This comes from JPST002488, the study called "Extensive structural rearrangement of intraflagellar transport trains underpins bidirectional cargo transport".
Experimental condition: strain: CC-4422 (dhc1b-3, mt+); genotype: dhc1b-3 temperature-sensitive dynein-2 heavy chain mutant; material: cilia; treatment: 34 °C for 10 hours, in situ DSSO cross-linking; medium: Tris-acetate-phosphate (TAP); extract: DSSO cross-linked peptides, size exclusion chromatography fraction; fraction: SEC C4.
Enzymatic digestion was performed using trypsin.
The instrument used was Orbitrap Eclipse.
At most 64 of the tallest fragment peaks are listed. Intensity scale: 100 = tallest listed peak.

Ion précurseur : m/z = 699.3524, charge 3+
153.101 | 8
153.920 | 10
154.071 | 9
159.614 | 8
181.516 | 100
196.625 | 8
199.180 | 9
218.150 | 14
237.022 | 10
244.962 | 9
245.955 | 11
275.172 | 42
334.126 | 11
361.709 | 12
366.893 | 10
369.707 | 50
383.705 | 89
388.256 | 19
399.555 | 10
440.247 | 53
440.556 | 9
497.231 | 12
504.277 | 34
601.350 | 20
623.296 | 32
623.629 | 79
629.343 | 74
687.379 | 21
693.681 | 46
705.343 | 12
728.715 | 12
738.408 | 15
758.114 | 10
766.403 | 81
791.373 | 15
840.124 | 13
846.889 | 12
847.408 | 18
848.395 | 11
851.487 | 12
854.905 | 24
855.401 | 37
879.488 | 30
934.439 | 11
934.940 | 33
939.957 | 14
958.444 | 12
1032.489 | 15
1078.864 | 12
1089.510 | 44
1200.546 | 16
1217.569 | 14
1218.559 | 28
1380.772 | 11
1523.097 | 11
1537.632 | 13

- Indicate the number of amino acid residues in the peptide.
  Peptide length = 19 residues.

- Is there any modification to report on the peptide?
  Yes, specifically carbamidomethylation on C12.

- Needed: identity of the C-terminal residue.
  Lysine [K].

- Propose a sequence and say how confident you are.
  MREIVHIQGGQC[Carbamidomethyl]GNQIGAK
P(correct): 0.99

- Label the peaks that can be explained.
  218.150 [y2], 275.172 [y3], 383.705 [b6++], 388.256 [y4], 440.247 [b7++], 504.277 [b8++], 601.350 [a5], 629.343 [b5], 687.379 [y7], 693.681 [p-NH3+++], 705.343 [b12++], 738.408 [a6], 766.403 [b6], 847.408 [y8], 851.487 [a7], 854.905 [b15++], 855.401 [b15++ 13C], 879.488 [b7], 939.957 [b17++], 958.444 [y9-NH3], 1032.489 [y10], 1089.510 [y11], 1200.546 [y12-NH3], 1217.569 [y12]

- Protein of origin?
  Tubulin beta-1/beta-2 chain (TUBB1, P04690), residues 1 to 19.